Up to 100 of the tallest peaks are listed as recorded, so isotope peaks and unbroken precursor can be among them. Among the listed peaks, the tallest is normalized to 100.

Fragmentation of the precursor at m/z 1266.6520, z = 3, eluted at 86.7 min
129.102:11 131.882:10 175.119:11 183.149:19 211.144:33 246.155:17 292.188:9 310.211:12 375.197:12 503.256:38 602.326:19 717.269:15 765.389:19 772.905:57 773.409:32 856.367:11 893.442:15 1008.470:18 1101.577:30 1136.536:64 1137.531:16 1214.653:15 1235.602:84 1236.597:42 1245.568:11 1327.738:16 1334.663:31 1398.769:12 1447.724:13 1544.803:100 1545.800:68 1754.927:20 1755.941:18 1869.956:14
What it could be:
* TSALKPSSSELLLAGSGAEEDPLPLVVQDQYVQEAR [very strong, 99%]
Modifications: none; Elemental formula: C165H269N43O59; Calculated monoisotopic mass: 3796.9371 Da; Intensity explained: 91%; Cleavages seen: 18 of 35; Protein match: Rho guanine nucleotide exchange factor 17 (Arhgef17, Q80U35); Location: 553-588; Taxon: Mus musculus
Ion assignments:
175.119 → y(1)
246.155 → y(2)
375.197 → y(3)
503.256 → y(4)
602.326 → y(5)
765.389 → y(6)
893.442 → y(7)
1008.470 → y(8)
1136.536 → y(9)
1235.602 → y(10)
1334.663 → y(11)
1544.803 → y(13)
772.905 → y(13)++
1754.927 → y(15)
1869.956 → y(16)
1101.577 → b(11)
1214.653 → b(12)
1327.738 → b(13)
1398.769 → b(14)
183.149 → int PL-CO
211.144 → int PL
310.211 → int PLV
773.409 → y(13)++ isotope
1137.531 → y(9) isotope
1236.597 → y(10) isotope
1545.800 → y(13) isotope
1755.941 → y(15) isotope

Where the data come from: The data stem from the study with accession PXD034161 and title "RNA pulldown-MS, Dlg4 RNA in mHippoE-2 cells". The sample under study is from Mus musculus. Conditions of this sample: strain: mHippoE-2; material: hippocampal cell line lysate; extract: RNA pulldown, streptavidin-agarose, biotin elution. Digest: trypsin. MS/MS acquired on Q Exactive HF.